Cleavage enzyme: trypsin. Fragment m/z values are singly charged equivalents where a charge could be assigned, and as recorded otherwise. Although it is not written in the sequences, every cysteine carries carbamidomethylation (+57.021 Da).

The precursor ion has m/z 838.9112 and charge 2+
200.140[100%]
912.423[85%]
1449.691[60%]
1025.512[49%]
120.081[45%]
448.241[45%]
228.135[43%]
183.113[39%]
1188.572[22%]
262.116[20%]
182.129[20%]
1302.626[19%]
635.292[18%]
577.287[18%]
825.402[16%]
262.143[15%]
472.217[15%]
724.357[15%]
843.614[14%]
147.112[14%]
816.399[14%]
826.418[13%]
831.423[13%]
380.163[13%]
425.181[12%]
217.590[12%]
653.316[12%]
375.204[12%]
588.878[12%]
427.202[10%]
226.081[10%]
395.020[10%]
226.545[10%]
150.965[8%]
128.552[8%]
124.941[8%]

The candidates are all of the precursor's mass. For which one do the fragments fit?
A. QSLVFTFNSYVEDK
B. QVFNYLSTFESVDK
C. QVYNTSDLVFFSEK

Best fit: B

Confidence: 0.99
Peak identities:
immonium F	120.08
y1	147.11
a2	200.14
b2	228.14
y2	262.14
b3	375.20
int(FNY)	425.18
y4	448.24
b4-NH3	472.22
y5	577.29
b5-NH3	635.29
y6	724.36
y7	825.40
y8	912.42
y9	1025.51
y10	1188.57
y11	1302.63
y12	1449.69